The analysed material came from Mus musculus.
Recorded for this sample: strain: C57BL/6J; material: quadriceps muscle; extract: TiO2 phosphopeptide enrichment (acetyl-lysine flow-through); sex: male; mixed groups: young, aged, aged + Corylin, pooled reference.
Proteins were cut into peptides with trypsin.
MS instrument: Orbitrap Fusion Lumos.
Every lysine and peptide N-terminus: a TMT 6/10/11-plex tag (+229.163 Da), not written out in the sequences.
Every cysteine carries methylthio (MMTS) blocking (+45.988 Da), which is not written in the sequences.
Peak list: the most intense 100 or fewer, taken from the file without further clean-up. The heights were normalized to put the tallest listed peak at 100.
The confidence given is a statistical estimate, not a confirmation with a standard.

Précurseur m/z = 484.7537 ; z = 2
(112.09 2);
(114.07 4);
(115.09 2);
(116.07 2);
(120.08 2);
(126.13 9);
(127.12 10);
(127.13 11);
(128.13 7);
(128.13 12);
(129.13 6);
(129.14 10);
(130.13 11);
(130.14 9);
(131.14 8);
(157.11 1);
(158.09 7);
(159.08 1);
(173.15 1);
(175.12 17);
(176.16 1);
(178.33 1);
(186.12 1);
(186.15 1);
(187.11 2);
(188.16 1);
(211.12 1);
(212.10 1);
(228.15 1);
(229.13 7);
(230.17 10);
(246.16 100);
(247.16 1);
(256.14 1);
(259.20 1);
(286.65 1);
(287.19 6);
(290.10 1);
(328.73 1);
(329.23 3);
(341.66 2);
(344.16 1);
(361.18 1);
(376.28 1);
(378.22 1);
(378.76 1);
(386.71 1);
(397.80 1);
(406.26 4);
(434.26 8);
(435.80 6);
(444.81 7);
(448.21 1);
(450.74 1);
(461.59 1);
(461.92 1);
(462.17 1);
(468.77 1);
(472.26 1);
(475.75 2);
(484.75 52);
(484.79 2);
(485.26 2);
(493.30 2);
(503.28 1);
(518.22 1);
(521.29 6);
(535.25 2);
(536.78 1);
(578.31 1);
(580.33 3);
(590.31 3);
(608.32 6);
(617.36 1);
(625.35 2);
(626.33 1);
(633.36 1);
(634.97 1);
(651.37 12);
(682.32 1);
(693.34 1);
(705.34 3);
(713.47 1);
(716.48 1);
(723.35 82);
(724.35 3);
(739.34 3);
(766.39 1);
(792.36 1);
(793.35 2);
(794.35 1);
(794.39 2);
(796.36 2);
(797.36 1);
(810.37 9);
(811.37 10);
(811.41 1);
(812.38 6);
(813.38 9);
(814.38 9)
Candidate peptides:
* GFSSDAR - almost certain
Mods: only the fixed ones
Monoisotopic mass: 967.4926 Da
Error: +0.3 ppm
Share of listed intensity explained: 79%
Backbone bonds with an ion: 6 of 6
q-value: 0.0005
Protein match: Parvalbumin alpha (Pvalb, P32848)
Protein positions: 70-76
Peaks accounted for: {"246.16": "y2", "723.35": "b5", "484.75": "precursor++", "175.12": "y1", "128.13": "reporter ion", "127.13": "reporter ion", "130.13": "reporter ion", "230.17": "tag ion", "127.12": "reporter ion", "129.14": "reporter ion", "130.14": "reporter ion", "126.13": "reporter ion", "131.14": "reporter ion", "434.26": "b2", "229.13": "y2-NH3", "128.13": "reporter ion", "158.09": "y1-NH3", "608.32": "b4", "129.13": "reporter ion", "521.29": "b3", "287.19": "b1", "406.26": "a2", "724.35": "b5 isotope", "590.31": "b4-H2O", "580.33": "a4", "705.34": "b5-H2O", "120.08": "immonium F", "493.30": "a3", "794.39": "b6", "341.66": "y6++", "485.26": "precursor++ isotope", "475.75": "precursor-H2O++", "112.09": "immonium R-NH3", "535.25": "y5", "247.16": "y2 isotope", "682.32": "y6", "228.15": "y2-H2O", "503.28": "b3-H2O", "766.39": "a6", "344.16": "y3-NH3", "259.20": "a1", "157.11": "y1-H2O", "290.10": "int. SSD", "448.21": "y4", "361.18": "y3", "518.22": "y5-NH3"}